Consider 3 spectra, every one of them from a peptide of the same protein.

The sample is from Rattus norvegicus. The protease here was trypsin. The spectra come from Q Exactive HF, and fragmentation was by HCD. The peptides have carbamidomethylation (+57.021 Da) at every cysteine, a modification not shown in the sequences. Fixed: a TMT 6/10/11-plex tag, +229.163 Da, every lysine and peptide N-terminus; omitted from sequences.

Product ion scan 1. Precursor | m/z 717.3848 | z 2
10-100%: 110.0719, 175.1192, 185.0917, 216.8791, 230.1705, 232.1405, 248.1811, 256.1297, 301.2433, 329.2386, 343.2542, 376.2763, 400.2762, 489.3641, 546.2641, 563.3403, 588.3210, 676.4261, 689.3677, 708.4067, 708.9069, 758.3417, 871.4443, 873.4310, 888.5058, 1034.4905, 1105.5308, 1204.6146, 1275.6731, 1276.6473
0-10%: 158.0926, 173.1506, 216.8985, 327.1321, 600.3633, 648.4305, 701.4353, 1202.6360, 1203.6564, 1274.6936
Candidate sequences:
#1 VAYLPDNAEGR: firm
Fragment annotation: 175.1192 y1 +R | 232.1405 y2 +G | 546.2641 y5 +NAE | 758.3417 y7 +PD | 1034.4905 y9 +YL | 1105.5308 y10 +A | 329.2386 b1 +V | 400.2762 b2 +A | 563.3403 b3 +Y | 676.4261 b4 +L | 888.5058 b6 +PD | 1202.6360 b9 +NAE | 158.0926 y1-NH3 | 301.2433 a1 | 648.4305 a4 | 327.1321 int PDN | 230.1705 cleaved tag

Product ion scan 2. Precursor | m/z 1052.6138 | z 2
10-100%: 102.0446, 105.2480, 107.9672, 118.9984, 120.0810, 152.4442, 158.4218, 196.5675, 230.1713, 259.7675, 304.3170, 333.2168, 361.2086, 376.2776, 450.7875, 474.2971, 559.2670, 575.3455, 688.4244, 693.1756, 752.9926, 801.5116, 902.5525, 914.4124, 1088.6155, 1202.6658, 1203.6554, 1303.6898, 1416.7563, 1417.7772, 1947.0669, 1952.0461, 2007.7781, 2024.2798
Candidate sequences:
#1 MLTLLGSAADIAAAAEK: firm
Fragment annotation: 376.2776 y1 +K | 902.5525 y7 | 1088.6155 y9 +AD | 1303.6898 y12 +GSA | 361.2086 b1 +M | 474.2971 b2 +L | 575.3455 b3 +T | 688.4244 b4 +L | 801.5116 b5 +L | 1202.6658 b10 | 333.2168 a1 | 230.1713 cleaved tag

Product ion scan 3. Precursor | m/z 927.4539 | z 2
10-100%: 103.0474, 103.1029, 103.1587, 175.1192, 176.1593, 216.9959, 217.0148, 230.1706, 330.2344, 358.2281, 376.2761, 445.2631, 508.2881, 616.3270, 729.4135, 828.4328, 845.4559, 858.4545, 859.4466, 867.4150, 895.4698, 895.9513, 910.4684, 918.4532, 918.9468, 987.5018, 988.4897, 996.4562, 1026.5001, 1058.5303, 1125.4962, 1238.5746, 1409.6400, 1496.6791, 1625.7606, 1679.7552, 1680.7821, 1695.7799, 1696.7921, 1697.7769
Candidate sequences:
#1 QSGNLEEACQSFVR: firm
Fragment annotation: 175.1192 y1 +R | 508.2881 y4 +SFV | 867.4150 y7 +ACQ | 996.4562 y8 +E | 1125.4962 y9 +E | 1238.5746 y10 +L | 1409.6400 y12 +GN | 1496.6791 y13 +S | 358.2281 b1 +Q | 445.2631 b2 +S | 616.3270 b4 +GN | 729.4135 b5 +L | 858.4545 b6 +E | 987.5018 b7 +E | 1058.5303 b8 +A | 330.2344 a1 | 918.4532 p-H2O^2+ | 918.9468 p-NH3^2+ | 230.1706 cleaved tag

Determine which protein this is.
E3 ubiquitin-protein ligase (Dtx3l, D3Z8X6).

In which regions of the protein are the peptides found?
QSGNLEEACQSFVR (332-345), MLTLLGSAADIAAAAEK (389-405), VAYLPDNAEGR (724-734).

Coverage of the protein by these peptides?
They cover 5% of the protein, 42 of its 803 residues.